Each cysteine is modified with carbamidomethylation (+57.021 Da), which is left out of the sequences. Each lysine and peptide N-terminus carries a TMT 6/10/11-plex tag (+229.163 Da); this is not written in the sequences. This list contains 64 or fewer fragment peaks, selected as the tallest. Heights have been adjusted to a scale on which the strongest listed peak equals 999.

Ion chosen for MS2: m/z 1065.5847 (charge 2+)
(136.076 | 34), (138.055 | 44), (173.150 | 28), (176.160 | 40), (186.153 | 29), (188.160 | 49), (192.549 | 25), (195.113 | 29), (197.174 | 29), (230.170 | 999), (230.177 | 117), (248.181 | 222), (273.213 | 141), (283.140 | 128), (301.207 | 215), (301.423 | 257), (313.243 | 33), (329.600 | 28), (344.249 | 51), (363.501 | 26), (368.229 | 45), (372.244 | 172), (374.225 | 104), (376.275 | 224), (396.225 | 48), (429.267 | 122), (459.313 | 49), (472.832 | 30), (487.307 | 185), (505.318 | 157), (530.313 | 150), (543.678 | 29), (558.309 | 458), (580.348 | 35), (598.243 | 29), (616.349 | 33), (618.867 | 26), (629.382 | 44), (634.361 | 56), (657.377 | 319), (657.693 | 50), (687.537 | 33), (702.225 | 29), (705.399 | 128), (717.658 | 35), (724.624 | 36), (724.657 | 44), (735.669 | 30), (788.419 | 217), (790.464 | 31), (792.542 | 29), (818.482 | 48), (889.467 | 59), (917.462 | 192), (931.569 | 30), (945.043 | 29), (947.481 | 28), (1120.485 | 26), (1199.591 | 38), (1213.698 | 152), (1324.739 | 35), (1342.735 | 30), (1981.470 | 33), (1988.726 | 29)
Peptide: AAGEVMEPANLLAEEK
Reliability: 99%
Modified residues: only the fixed ones; Intensity explained: 72%; Bond coverage: 13 of 15; Measured neutral mass: 2129.155 Da
Explained peaks: 230.170 [cleaved tag] | 558.309 [b4] | 657.377 [b5] | 376.275 [y1] | 788.419 [b6] | 301.207 [b1] | 917.462 [b7] | 487.307 [y2-H2O] | 372.244 [b2] | 505.318 [y2] | 1213.698 [y9] | 530.313 [a4] | 273.213 [a1] | 283.140 [internal PAN] | 705.399 [y4] | 429.267 [b3] | 889.467 [a7] | 634.361 [y3] | 344.249 [a2] | 396.225 [internal PANL] | 818.482 [y5] | 629.382 [a5] | 1199.591 [b10] | 1324.739 [y10-H2O] | 580.348 [internal PANLLA] | 616.349 [y3-H2O] | 1342.735 [y10] | 931.569 [y6]

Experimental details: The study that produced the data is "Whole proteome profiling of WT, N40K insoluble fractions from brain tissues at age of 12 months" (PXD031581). The sample derives from Mus musculus. Recorded for this sample: run type: fraction series; material: hippocampus; time: 12 months of age; extract: RIPA-insoluble fraction (8 M urea, 2% SDS); tmt mix: wild type and N40K transgenic; fraction: 33. Proteolytic enzyme: trypsin. Spectra were acquired by HCD fragmentation; the instrument was Q Exactive HF.